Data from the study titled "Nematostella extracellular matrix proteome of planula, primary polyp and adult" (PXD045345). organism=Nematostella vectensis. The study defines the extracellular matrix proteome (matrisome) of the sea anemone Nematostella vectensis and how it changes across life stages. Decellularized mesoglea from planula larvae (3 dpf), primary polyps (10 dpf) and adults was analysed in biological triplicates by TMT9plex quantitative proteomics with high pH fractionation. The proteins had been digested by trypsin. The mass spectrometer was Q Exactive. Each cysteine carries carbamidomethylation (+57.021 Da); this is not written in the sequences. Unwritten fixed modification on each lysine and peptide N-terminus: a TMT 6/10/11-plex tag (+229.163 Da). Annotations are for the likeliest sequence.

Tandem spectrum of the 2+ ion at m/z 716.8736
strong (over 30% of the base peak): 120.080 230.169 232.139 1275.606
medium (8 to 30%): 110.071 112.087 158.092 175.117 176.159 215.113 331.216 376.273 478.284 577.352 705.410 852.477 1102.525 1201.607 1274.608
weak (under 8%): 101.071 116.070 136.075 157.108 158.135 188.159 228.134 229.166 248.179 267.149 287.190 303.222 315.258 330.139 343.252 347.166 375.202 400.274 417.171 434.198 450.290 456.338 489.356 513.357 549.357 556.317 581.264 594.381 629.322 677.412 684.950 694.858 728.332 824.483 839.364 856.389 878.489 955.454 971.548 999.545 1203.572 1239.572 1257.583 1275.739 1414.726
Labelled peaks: [(175.117, "y1"), (232.139, "y2"), (347.166, "y3"), (434.198, "y4"), (581.264, "y5"), (728.332, "y6"), (856.389, "y7"), (955.454, "y8"), (1102.525, "y9"), (331.216, "b1"), (478.284, "b2"), (577.352, "b3"), (705.410, "b4"), (852.477, "b5"), (999.545, "b6"), (1201.607, "b8"), (157.108, "y1-H2O"), (158.092, "y1-NH3"), (215.113, "y2-NH3"), (330.139, "y3-NH3"), (417.171, "y4-NH3"), (839.364, "y7-NH3"), (303.222, "a1"), (450.290, "a2"), (549.357, "a3"), (677.412, "a4"), (824.483, "a5"), (971.548, "a6"), (228.134, "internal-VQ"), (375.202, "internal-FVQ"), (101.071, "imm(Q)"), (112.087, "imm(R-NH3)"), (120.080, "imm(F)"), (230.169, "cleaved tag")]
Peptide candidates:
  TFVQFFSDGR - confident, 99%
Molecular formula: C64[13C]4H98N15[15N]O18
Matched intensity: 68%
Cleavages seen: 9 of 9
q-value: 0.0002
Protein's organism: Nematostella vectensis
Order taken from the database: none